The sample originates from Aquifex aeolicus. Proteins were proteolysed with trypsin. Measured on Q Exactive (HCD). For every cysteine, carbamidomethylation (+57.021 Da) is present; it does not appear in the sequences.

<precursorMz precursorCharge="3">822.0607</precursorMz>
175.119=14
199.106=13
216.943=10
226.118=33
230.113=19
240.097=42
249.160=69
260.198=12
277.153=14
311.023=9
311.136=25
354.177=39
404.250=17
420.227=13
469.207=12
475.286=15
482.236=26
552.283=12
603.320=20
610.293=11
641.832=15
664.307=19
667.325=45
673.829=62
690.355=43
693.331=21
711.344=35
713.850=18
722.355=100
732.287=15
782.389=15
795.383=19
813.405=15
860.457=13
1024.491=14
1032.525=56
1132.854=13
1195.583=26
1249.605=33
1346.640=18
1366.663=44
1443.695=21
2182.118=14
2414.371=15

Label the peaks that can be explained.
y1 175.119, y5 667.325, y6 795.383, y8 1024.491, y10 1249.605, y11 1346.640, y11++ 673.829, y12 1443.695, y12++ 722.355, b2 240.097, b3 311.136, b6 664.307, y11-CH4SO++ 641.832, y12-CH4SO++ 690.355, y12-NH3++ 713.850, int. PQQ 354.177, int. PPPQ 420.227, int. PQQQ 482.236, int. PQQQQ 610.293, int. PQQQQT 711.344

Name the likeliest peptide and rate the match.
[-17.0265]-QQAPQQQQTPPPQTQQPM[+15.9949]FTR
Estimated confidence: 0.99

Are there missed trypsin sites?
Count: 0.

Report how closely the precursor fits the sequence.
Compared with the calculated m/z (822.0606), the error amounts to +0.1 ppm.

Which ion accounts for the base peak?
Peak m/z 722.355 -> y12++: the last 12 residues (PPPQTQQPMFTR), charge 2+.